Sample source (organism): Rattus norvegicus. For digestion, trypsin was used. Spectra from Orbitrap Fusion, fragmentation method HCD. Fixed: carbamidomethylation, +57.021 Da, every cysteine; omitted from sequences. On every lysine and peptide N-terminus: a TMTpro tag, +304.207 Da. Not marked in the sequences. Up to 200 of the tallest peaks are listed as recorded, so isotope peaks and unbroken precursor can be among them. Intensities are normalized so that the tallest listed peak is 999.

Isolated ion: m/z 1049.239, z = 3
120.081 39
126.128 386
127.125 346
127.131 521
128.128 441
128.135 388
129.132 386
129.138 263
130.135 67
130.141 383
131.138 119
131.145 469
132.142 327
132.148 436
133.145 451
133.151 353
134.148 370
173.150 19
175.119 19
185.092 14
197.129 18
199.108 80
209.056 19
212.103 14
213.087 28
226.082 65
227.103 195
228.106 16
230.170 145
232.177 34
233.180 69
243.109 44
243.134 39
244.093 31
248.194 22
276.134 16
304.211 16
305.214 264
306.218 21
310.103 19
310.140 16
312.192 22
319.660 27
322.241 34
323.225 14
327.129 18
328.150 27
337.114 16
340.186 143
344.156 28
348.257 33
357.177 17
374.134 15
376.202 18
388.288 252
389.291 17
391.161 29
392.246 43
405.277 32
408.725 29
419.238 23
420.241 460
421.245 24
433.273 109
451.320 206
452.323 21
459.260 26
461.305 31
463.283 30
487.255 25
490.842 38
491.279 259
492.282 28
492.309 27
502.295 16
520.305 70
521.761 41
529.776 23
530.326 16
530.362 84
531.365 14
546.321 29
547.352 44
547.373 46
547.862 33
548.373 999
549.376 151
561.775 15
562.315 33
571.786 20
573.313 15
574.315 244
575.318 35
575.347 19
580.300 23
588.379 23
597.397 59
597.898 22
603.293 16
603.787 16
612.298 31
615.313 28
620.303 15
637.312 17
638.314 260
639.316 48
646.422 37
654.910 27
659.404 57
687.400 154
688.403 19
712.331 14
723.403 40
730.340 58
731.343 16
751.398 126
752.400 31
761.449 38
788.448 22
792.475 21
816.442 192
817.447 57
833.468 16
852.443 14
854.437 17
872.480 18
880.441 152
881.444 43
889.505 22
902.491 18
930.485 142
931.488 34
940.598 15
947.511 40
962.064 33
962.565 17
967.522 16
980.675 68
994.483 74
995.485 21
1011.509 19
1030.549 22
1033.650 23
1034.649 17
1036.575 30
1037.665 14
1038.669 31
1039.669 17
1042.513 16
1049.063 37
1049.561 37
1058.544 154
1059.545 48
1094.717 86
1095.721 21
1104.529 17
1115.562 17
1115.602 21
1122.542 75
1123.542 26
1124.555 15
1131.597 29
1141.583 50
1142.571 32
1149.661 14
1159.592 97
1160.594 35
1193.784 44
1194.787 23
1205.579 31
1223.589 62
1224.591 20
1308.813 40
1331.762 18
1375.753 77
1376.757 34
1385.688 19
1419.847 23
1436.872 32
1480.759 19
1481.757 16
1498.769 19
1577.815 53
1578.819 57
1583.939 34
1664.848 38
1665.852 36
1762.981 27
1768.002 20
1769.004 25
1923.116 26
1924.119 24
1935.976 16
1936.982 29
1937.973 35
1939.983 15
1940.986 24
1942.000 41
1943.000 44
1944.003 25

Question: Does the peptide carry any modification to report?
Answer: Yes - oxidation on M3.

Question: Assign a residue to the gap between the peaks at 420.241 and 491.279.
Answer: The match is alanine (A): gap 71.038, residue mass 71.037.

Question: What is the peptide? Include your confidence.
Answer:
1) DAM[Oxidation]LENQTPELFQDVNKPK [very high, 99%]

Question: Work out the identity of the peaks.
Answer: 451.320 y1, 548.373 y2, 980.675 y3, 490.842 y3^2, 1094.717 y4, 547.862 y4^2, 1193.784 y5, 597.397 y5^2, 1308.813 y6, 654.910 y6^2, 1436.872 y7, 1583.939 y8, 792.475 y8^2, 1923.116 y11, 962.064 y11^2, 420.241 b1, 491.279 b2, 638.314 b3, 751.398 b4, 880.441 b5, 994.483 b6, 1122.542 b7, 1223.589 b8, 530.362 y2-H2O, 1419.847 y7-NH3, 574.315 b3-CH4SO, 620.303 b3-H2O, 687.400 b4-CH4SO, 816.442 b5-CH4SO, 930.485 b6-CH4SO, 1058.544 b7-CH4SO, 1104.529 b7-H2O, 1159.592 b8-CH4SO, 1205.579 b8-H2O, 1385.688 b10-CH4SO, 1498.769 b11-CH4SO, 392.246 a1, 463.283 a2, 723.403 a4, 852.443 a5, 199.108 internal-TP, 226.082 internal-EN-H2O, 227.103 internal-PE, 243.109 internal-NQ, 243.134 internal-LE, 244.093 internal-EN, 276.134 internal-FQ, 310.140 internal-TPE-H2O, 328.150 internal-TPE, 340.186 internal-PEL, 344.156 internal-NQT, 357.177 internal-LEN, 391.161 internal-FQD, 487.255 internal-PELF, 547.352 internal-NK, 615.313 internal-PELFQ, 646.422 internal-VNK, 730.340 internal-PELFQD, 761.449 internal-DVNK, 120.081 imm. F, 305.214 whole tag, 126.128 reporter ion, 127.125 reporter ion, 127.131 reporter ion, 128.128 reporter ion, 128.135 reporter ion, 129.132 reporter ion, 129.138 reporter ion, 130.135 reporter ion, 130.141 reporter ion, 131.138 reporter ion, 131.145 reporter ion, 132.142 reporter ion, 132.148 reporter ion, 133.145 reporter ion, 133.151 reporter ion, 134.148 reporter ion, 228.106 internal-PE+i, 306.218 whole tag+i, 421.245 b1+i, 452.323 y1+i, 492.282 b2+i, 531.365 y2-H2O+i, 549.376 y2+i, 575.318 b3-CH4SO+i, 597.898 y5^2+i, 639.316 b3+i, 688.403 b4-CH4SO+i, 731.343 internal-PELFQD+i, 752.400 b4+i, 817.447 b5-CH4SO+i, 881.444 b5+i, 931.488 b6-CH4SO+i, 962.565 y11^2+i, 995.485 b6+i, 1059.545 b7-CH4SO+i, 1095.721 y4+i, 1123.542 b7+i, 1124.555 b7+2i, 1160.594 b8-CH4SO+i, 1194.787 y5+i, 1224.591 b8+i, 1924.119 y11+i